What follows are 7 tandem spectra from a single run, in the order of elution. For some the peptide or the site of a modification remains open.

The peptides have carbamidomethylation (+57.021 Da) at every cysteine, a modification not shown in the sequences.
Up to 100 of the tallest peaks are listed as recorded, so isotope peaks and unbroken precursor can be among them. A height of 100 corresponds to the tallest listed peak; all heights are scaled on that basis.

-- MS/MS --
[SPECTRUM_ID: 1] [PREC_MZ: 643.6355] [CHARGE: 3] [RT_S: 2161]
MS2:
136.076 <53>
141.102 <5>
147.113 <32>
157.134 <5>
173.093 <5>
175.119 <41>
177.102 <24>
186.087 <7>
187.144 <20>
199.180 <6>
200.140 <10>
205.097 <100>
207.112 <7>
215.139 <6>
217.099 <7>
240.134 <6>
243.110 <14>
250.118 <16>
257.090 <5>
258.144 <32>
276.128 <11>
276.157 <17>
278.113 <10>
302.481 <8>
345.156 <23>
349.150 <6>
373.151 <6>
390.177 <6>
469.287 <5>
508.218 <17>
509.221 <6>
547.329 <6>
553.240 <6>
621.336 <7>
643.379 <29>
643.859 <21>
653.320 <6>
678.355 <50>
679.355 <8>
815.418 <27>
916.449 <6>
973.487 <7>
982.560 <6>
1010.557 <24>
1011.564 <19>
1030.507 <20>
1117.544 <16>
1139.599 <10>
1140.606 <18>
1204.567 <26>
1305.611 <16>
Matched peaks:
- 205.10: b(2)
- 136.08: Y immonium
- 678.36: y(6)
- 175.12: y(1)
- 815.42: y(7)
- 1204.57: y(12)
- 177.10: a(2)
- 1030.51: y(10)
- 1117.54: y(11)
- 250.12: internal-NY-28
- 1305.61: y(13)
- 243.11: internal-GAN
- 278.11: internal-NY
- 679.36: y(6) 13C
- 973.49: y(9)
- 621.34: y(5)
- 186.09: internal-AN
- 653.32: y(13)^2
- 373.15: b(4)-17
- 349.15: internal-ANY
- 390.18: b(4)
- 553.24: b(5)
- 173.09: internal-AT
First choice: FGANYATSSGGTHGAEFVR
Confidence: very strong
Modified residues: none
Precursor error: +1.8 ppm
Cleavages seen: 12 of 18
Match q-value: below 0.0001
Precursor neutral mass: 1927.885 Da

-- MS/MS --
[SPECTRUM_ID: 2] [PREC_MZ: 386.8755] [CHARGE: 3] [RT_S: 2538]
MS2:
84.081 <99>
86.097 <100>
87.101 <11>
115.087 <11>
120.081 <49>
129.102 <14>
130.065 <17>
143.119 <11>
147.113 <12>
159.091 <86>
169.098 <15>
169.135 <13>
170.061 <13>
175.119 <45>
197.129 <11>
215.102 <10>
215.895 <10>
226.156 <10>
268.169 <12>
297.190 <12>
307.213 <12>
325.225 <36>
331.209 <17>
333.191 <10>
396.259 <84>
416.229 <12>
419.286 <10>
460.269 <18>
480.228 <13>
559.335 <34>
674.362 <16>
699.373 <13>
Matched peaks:
- 84.08: K-17 immonium
- 159.09: W immonium
- 396.26: b(4)
- 325.23: b(3)
- 129.10: y(1)-18
- 480.23: y(3)
- 416.23: y(3)-64
- 307.21: b(3)-18
- 147.11: y(1)
- 333.19: y(2)
- 226.16: b(2)
First choice: KPVAPWM[Oxidation]WK
Confidence: very strong
Modified residues: oxidation on M7
Precursor error: -0.8 ppm
Cleavages seen: 6 of 8
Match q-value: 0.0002
Precursor neutral mass: 1157.605 Da

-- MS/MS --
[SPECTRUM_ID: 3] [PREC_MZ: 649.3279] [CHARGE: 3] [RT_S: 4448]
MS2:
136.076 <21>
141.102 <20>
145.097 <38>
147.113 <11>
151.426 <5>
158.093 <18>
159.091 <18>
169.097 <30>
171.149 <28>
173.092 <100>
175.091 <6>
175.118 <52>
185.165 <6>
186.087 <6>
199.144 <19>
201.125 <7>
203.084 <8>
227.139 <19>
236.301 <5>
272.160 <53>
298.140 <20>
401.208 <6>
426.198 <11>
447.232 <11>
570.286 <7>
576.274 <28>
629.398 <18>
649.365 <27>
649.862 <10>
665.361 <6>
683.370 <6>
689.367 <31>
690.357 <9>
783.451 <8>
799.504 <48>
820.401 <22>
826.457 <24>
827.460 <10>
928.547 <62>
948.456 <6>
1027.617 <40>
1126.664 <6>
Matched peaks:
- 175.12: y(1)
- 689.37: y(6)
- 576.27: y(5)
- 820.40: y(7)
- 298.14: internal-PAE
- 158.09: y(1)-17
- 447.23: y(4)
- 426.20: internal-PAEQ
- 570.29: b(6)-18
- 948.46: y(8)
- 683.37: b(7)-18
First choice: QSTTIGIPAEQMIESANR
Confidence: strong
Modified residues: none
Precursor error: +2.2 ppm
Cleavages seen: 6 of 17
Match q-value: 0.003
Precursor neutral mass: 1944.962 Da
Further peaks fit a co-eluting peptide: TAVVEGLAQAIVK (2+), giving y(1) 147.11, b(2) 173.09, b(3) 272.16, y(6) 629.40, y(8) 799.50, y(9) 928.55, y(10) 1027.62

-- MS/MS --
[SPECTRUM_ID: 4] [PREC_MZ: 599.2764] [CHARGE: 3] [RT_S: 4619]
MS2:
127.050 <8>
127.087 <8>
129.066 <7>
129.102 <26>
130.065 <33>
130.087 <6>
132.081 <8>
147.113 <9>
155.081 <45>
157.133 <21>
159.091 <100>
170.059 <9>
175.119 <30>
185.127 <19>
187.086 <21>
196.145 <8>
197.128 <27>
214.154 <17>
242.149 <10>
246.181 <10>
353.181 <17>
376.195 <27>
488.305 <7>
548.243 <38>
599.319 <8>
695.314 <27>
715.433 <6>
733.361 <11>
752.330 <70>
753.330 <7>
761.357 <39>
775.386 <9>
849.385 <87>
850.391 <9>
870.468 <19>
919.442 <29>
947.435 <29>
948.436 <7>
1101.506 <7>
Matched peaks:
- 159.09: W immonium
- 849.39: y(8)
- 752.33: y(7)
- 155.08: internal-PG
- 761.36: b(7)
- 548.24: y(5)
- 175.12: y(1)
- 919.44: a(8)
- 947.44: b(8)
- 695.31: y(6)
- 376.20: y(3)
- 733.36: a(7)
- 850.39: y(8) 13C
- 127.09: internal-PG-28
- 753.33: y(7) 13C
- 1101.51: b(10)
- 948.44: b(8) 13C
First choice: GDDGRFLWPGFGDNSR
Confidence: strong
Modified residues: none
Precursor error: -0.0 ppm
Cleavages seen: 7 of 15
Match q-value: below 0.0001
Precursor neutral mass: 1794.807 Da

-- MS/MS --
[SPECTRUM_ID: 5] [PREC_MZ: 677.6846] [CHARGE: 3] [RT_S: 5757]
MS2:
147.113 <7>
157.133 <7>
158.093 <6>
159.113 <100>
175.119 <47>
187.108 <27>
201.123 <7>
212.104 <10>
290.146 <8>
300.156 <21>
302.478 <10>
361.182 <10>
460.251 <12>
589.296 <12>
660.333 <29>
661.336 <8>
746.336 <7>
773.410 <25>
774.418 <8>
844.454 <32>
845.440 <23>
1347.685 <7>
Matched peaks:
- 175.12: y(1)
- 844.45: y(8)
- 660.33: y(6)
- 773.41: y(7)
- 300.16: internal-EAV
- 460.25: y(4)
- 589.30: y(5)
- 361.18: y(3)
- 290.15: y(2)
- 661.34: y(6) 13C
- 774.42: y(7) 13C
- 201.12: internal-SL
- 746.34: b(8)
- 158.09: y(1)-17
First choice: TGQTSAEAVAASLALAEVADR
Confidence: strong
Modified residues: none
Precursor error: +1.9 ppm
Cleavages seen: 9 of 20
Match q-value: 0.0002
Precursor neutral mass: 2030.032 Da

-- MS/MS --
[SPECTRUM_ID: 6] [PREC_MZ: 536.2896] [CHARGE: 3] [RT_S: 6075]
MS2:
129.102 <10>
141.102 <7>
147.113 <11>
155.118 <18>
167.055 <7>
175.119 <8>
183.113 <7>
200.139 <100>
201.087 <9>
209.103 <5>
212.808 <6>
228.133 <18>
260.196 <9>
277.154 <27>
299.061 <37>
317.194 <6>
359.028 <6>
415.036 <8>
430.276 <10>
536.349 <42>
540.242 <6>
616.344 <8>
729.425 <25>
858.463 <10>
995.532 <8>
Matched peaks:
- 200.14: a(2)
- 729.43: y(7)
- 228.13: b(2)
- 430.28: y(4)
- 858.46: y(8)
- 201.09: internal-AE
- 995.53: y(9)
- 175.12: y(1)
- 616.34: y(6)
- 317.19: y(3)
- 209.10: internal-AH
First choice: NIAEIAHEIADLAAR
Confidence: very strong
Modified residues: none
Precursor error: -0.3 ppm
Cleavages seen: 8 of 14
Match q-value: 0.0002
Precursor neutral mass: 1605.847 Da

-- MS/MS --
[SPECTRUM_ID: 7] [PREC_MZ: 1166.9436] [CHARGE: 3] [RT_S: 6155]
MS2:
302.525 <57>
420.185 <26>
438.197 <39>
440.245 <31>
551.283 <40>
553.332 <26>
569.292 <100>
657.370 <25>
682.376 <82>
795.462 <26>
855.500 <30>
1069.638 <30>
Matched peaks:
- 569.29: b(6)
- 682.38: b(7)
- 551.28: b(6)-18
- 1069.64: y(11)
- 855.50: y(9)
- 795.46: b(8)
- 657.37: y(7)
First choice: LEGPTAIIVSTGQGGTDFDRVEADTIVVAVGASPR
Confidence: weak
Precursor neutral mass: 3497.809 Da

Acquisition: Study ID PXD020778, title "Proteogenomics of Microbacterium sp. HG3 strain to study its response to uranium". Sample organism: Microbacterium sp. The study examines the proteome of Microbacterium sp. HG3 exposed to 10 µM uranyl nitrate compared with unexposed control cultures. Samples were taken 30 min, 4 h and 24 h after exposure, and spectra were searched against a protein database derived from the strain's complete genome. The sample: strain: HG3. Protease for the digest: trypsin. Mass spectrometer: Q Exactive HF.